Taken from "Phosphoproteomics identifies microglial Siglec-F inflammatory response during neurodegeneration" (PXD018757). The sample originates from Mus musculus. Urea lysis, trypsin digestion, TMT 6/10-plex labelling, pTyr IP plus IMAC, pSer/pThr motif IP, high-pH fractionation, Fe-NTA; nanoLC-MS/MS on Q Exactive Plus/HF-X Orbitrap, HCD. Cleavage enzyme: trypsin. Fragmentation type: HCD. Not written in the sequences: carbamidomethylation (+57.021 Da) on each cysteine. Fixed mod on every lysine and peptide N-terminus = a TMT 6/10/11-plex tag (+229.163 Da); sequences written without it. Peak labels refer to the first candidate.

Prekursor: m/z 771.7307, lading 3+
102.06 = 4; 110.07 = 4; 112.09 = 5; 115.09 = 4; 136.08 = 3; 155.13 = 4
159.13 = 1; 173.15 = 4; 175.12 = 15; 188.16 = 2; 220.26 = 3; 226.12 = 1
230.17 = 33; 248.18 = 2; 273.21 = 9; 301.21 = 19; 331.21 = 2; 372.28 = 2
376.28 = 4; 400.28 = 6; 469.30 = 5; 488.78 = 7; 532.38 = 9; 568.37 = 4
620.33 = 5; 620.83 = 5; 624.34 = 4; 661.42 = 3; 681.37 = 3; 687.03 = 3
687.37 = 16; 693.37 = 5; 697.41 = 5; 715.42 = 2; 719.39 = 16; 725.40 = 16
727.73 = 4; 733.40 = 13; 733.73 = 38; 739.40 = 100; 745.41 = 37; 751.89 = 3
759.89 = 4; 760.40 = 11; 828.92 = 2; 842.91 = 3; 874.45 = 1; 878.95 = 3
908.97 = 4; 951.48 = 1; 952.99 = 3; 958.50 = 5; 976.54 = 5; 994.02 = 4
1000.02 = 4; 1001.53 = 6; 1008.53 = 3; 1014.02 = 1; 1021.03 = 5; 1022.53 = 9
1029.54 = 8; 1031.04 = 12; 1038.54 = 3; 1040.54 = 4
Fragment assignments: 175.12 -> y_1; 532.38 -> y_2; 661.42 -> y_3; 331.21 -> y_3++; 976.54 -> y_5; 488.78 -> y_5++; 624.34 -> y_7++; 759.89 -> y_10++; 301.21 -> b_1; 400.28 -> b_2; 469.30 -> b_3-H3PO4; 568.37 -> b_4-H3PO4; 697.41 -> b_5-H3PO4; 620.33 -> b_10-H3PO4++; 273.21 -> a_1; 372.28 -> a_2; 102.06 -> immonium E; 112.09 -> immonium R-NH3; 230.17 -> cleaved tag; 620.83 -> b_10-H3PO4++ M+1
ID: AVS[Phospho]VEAAERDWEEKR
Match confidence: 99%
Mass error: +5.8 ppm
Share of listed intensity explained: 28%
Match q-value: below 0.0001
Species: Mus musculus
Observed mass: 2312.170 Da
Residues whose order the peaks leave open: S3-E5, A6-E8, R9-D10, W11-E12